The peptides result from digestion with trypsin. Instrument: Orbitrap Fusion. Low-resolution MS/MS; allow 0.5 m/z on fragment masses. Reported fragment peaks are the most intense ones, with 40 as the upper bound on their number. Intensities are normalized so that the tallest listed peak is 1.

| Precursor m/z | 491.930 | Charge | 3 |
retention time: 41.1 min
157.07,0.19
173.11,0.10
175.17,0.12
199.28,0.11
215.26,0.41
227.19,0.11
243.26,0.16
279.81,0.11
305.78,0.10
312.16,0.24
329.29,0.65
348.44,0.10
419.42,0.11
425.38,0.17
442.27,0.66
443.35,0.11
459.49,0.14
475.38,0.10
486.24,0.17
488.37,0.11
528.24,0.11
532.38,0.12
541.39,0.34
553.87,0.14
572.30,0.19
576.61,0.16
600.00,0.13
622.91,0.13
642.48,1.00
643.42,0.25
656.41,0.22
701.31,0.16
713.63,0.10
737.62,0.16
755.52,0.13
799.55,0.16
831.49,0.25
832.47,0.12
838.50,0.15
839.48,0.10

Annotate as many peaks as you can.
y1+ 175.17 | a2+ 215.26 | b2+ 243.26 | y3+ 329.29 | y4+ 442.27 | y4+ isotope 443.35 | precursor-H2O+++ 486.24 | y5+ 541.39 | y6+ 642.48 | y6+ isotope 643.42 | y7+ 755.52

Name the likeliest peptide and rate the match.
LEASGC[+57.0215]TLTVLPGR
P(correct): 99%

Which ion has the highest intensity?
Assignment for m/z 642.48: y6+, i.e. the last 6 residues (TVLPGR), charge 1+.

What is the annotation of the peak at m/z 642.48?
The ion y6+ gives the peak at m/z 642.48; it corresponds to the last 6 residues (TVLPGR), charge 1+.